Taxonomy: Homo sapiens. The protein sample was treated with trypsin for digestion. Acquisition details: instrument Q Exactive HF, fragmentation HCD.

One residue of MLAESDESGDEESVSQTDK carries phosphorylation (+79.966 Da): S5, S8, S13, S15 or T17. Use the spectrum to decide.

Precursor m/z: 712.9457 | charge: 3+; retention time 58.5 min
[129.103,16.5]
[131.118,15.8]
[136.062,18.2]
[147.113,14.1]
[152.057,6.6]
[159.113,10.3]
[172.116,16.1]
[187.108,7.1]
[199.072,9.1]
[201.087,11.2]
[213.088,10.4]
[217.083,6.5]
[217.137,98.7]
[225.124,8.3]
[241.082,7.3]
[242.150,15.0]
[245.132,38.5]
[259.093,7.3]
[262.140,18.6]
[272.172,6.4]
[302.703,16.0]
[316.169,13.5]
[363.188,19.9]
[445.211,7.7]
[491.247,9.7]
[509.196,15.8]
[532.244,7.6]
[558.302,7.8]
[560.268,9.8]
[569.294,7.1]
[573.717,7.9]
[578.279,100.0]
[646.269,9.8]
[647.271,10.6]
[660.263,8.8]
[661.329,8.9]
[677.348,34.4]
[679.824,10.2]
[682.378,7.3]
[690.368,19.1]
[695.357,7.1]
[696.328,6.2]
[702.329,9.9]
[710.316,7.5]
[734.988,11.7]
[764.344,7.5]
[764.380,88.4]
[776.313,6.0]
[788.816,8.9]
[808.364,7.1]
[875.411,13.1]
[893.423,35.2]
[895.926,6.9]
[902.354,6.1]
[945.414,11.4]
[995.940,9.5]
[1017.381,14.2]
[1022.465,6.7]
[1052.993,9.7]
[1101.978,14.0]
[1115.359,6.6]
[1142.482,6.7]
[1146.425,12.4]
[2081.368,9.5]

Agreement with b5 at 532.244, b6 at 647.271 and b7 at 776.313 is found for S8 but not for S5. With the modification on S8 there is a fit to y7 at 764.380, y8 at 893.423 and y9 at 1022.465; with it on S13 there is not. The observation of y5 at 578.279, y7 at 764.380 and y8 at 893.423 is consistent with S8 and inconsistent with S15. Site: S8. Peptide: MLAESDES(ph)GDEESVSQTDK.

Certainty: very high
Annotation: 578.279 (y5), 217.137 (a2), 764.380 (y7), 245.132 (b2), 893.423 (y8), 677.348 (y6), 363.188 (y3), 262.140 (y2), 129.103 (y1-18), 1017.381 (b10-98), 147.113 (y1), 316.169 (b3), 875.411 (y8-18), 1146.425 (b11-98), 201.087 (int. AE), 647.271 (b6), 159.113 (int. SV-28), 560.268 (y5-18), 491.247 (y4), 199.072 (int. ES-18), 445.211 (b4), 532.244 (b5), 241.082 (int. EE-18), 259.093 (int. EE), 187.108 (int. SV), 1022.465 (y9), 1115.359 (b10), 217.083 (int. ES), 902.354 (b9-98), 776.313 (b7)